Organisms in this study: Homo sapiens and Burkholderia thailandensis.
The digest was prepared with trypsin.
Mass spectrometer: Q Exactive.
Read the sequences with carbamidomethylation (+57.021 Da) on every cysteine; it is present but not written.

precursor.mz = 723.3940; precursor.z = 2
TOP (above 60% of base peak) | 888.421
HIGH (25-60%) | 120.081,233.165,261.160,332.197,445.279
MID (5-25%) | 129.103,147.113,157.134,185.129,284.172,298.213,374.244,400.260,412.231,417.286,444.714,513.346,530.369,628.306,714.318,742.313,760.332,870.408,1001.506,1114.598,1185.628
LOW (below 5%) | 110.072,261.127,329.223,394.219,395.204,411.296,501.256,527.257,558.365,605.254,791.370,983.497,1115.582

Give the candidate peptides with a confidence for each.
{"FLALLPYTDQHK": "firm, 99%"}

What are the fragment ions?
110.072 → immonium H
120.081 → immonium F
129.103 → y1-H2O
147.113 → y1
157.134 → int(LA-CO)
185.129 → int(LA)
233.165 → a2
261.160 → b2
284.172 → y2
298.213 → int(LAL)
332.197 → b3
394.219 → y3-H2O
395.204 → y3-NH3
411.296 → int(LALL)
412.231 → y3
417.286 → a4
444.714 → y7++
445.279 → b4
501.256 → y8++
527.257 → y4
530.369 → a5
558.365 → b5
605.254 → int(PYTDQ)
628.306 → y5
742.313 → int(PYTDQH)
791.370 → y6
870.408 → y7-H2O
888.421 → y7
983.497 → y8-H2O
1001.506 → y8
1114.598 → y9
1185.628 → y10

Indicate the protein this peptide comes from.
Small ribosomal subunit protein bS18 (rpsR, Q2SWJ7, Burkholderia thailandensis), residues 79 to 90.

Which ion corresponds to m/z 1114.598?
Peak m/z 1114.598 -> y9: the last 9 residues (LLPYTDQHK), charge 1+.

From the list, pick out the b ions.
b2, b3, b4 and b5.

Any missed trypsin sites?
The peptide contains none.